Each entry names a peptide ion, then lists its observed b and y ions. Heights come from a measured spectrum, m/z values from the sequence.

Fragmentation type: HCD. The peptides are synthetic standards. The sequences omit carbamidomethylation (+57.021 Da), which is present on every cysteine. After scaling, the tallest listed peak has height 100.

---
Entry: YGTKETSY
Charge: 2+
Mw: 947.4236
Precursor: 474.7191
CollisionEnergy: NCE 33
moz: [182.08, 785.37, 767.36, 269.11, 221.09, 728.35, 627.30, 680.33, 579.28, 322.14, 384.18, 450.23]
intensity: [100, 50, 39, 33, 22, 20, 14, 12, 10, 4, 3, 3]
label: ["y1", "y7", "b7", "y2", "b2", "y6", "y5", "b6", "b5", "b3", "b7++", "b4"]

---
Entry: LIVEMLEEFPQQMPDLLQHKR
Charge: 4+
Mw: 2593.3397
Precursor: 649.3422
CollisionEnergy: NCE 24
moz: [745.90, 497.60, 957.50, 227.18, 633.34, 546.62, 819.43, 503.79, 569.31, 586.33, 697.37, 883.95, 828.45, 1104.56, 699.41, 948.48, 455.29, 790.06, 1005.02, 1006.58, 1070.54, 175.12, 326.24, 568.33, 397.75, 714.03, 632.65, 670.35, 757.04]
intensity: [100, 99, 22, 16, 13, 11, 11, 10, 10, 10, 10, 10, 9, 7, 6, 6, 4, 4, 4, 4, 4, 3, 3, 3, 2, 2, 1, 1, 1]
label: ["y12++", "y12+++", "b8", "b2", "y10++", "y13+++", "y13++", "y8++", "y9++", "b5", "y11++", "y14++", "b7", "b9", "b6", "y15++", "b4", "y19+++", "y16++", "y8", "y17++", "y1", "b3", "y4", "y6++", "y17+++", "y15+++", "y16+++", "y18+++"]

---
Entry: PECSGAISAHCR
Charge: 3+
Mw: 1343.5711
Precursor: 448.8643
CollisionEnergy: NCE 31
moz: [630.28, 472.21, 602.22, 543.25, 743.36, 227.10, 335.15, 559.75, 236.61, 315.64, 871.42, 958.45, 387.13, 175.12, 272.13, 479.73, 531.19, 624.27, 372.18, 814.40, 436.21, 715.31, 407.70, 474.17, 802.34]
intensity: [100, 36, 33, 31, 21, 20, 19, 19, 18, 18, 13, 13, 12, 10, 9, 9, 9, 8, 7, 6, 5, 4, 3, 2, 2]
label: ["y5", "y3", "b6", "y4", "y6", "b2", "y2", "y10++", "y3++", "y5++", "y8", "y9", "b3", "y1", "y4++", "y9++", "b5", "y11++", "y6++", "y7", "y8++", "b7", "y7++", "b4", "b8"]

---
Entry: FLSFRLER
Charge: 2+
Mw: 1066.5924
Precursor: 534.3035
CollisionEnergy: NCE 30
moz: [175.12, 893.49, 261.16, 404.23, 460.77, 807.45, 417.25, 651.36, 360.71, 348.19, 304.16, 764.45, 573.35, 720.42, 920.53, 287.18]
intensity: [100, 58, 36, 15, 15, 15, 12, 12, 8, 7, 5, 4, 2, 2, 2, 1]
label: ["y1", "b7", "b2", "y6++", "y7++", "y6", "y3", "b5", "y5++", "b3", "y2", "b6", "y4", "y5", "y7", "y4++"]

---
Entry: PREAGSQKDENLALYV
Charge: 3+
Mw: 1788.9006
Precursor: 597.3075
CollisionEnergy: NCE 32
moz: [698.84, 281.15, 663.33, 755.39, 606.78, 118.09, 726.35, 454.24, 969.47, 254.16, 485.24, 549.76, 854.45, 383.20, 511.26, 836.92, 1098.52, 640.33, 1212.56, 394.23, 427.73, 1325.64]
intensity: [100, 85, 66, 58, 54, 30, 21, 9, 9, 8, 7, 7, 7, 6, 6, 5, 4, 3, 3, 2, 2, 2]
label: ["b13++", "y2", "b12++", "b14++", "b11++", "y1", "b7", "b4", "b9", "b2", "b9++", "b10++", "b8", "b3", "b5", "b15++", "b10", "y11++", "b11", "y3", "b8++", "b12"]

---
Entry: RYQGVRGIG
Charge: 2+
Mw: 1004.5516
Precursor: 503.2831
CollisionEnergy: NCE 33
moz: [849.46, 380.71, 686.39, 604.32, 409.23, 558.34, 189.12, 465.77, 505.25, 448.23, 320.17]
intensity: [100, 71, 47, 39, 32, 24, 14, 13, 13, 12, 11]
label: ["y8", "b6++", "y7", "b5", "b7++", "y6", "y2", "b8++", "b4", "b3", "b2"]